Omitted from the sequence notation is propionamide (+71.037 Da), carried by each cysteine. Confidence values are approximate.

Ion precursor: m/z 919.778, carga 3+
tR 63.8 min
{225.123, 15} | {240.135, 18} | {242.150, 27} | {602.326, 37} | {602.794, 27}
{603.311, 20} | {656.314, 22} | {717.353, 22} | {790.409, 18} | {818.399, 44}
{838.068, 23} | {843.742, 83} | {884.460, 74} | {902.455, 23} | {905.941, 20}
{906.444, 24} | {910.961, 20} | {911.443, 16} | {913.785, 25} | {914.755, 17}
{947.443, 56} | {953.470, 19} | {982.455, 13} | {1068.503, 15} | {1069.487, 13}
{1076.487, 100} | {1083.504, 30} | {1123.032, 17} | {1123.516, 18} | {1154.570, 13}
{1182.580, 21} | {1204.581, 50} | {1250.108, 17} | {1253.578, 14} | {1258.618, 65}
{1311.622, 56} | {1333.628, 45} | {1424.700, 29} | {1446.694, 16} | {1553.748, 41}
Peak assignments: 602.33 y(5), 717.35 y(6) +D, 818.40 y(7) +T, 947.44 y(8) +E, 1076.49 y(9) +E, 1204.58 y(10) +K, 602.79 y(10)++, 1333.63 y(11) +E, 1446.69 y(12) +I, 1123.03 y(20)++, 843.74 y(22)+++ +QR, 982.46 b(9), 1083.50 b(10) +T, 1182.58 b(11) +V, 1311.62 b(12) +E, 656.31 b(12)++, 1424.70 b(13) +I, 1553.75 b(14) +E, 905.94 b(16)++ +KE, 1069.49 b(19)-H2O++, 913.79 prec-H2O+++, 906.44 b(16)++ isotope
Candidate sequences:
1. LDQRPGGEETVEIEKEETDLENAR (98%)
Formula: C113H185N33O47 | Calculated monoisotopic mass: 2756.3101 Da | Intensity explained: 65% | Backbone bonds with an ion: 13 of 23 | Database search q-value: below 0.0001 | Protein match: Cytoplasmic dynein 2 intermediate chain 1 (DYNC2I1, Q8WVS4) | Observed mass: 2756.312 Da

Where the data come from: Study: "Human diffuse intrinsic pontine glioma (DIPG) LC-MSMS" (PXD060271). The sample analysed here came from Homo sapiens. The peptides come from proteins digested with trypsin. Spectra from Q Exactive HF, fragmentation method HCD.